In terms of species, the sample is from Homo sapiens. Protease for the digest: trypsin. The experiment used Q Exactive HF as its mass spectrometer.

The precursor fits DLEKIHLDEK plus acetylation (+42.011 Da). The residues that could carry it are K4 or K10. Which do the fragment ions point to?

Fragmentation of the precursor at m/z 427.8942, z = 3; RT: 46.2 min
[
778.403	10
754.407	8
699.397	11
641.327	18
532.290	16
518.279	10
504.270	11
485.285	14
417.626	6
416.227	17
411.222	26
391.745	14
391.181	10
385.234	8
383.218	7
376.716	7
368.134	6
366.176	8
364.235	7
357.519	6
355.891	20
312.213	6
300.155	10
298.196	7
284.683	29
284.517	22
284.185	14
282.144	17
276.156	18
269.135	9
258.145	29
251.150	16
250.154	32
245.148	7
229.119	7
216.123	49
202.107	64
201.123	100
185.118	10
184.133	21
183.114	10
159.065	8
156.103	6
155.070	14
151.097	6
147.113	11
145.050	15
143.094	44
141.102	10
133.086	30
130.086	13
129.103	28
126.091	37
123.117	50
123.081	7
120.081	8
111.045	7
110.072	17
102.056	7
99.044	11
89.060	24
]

The site that agrees with y1 at 147.113, y2 at 276.156 and y5 at 641.327 is K4 and not K10. The site is K4: DLEK[Acetyl]IHLDEK.

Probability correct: 99%
Peaks accounted for: 147.113 is y1; 276.156 is y2; 391.181 is y3; 504.270 is y4; 641.327 is y5; 754.407 is y6; 229.119 is b2; 778.403 is b6; 129.103 is y1-H2O; 130.086 is y1-NH3; 258.145 is y2-H2O; 518.279 is y8-H2O++; 201.123 is a2; 364.235 is int(IHL); 366.176 is int(HLD); 102.056 is imm E; 110.072 is imm H; 126.091 is imm K(ac)-NH3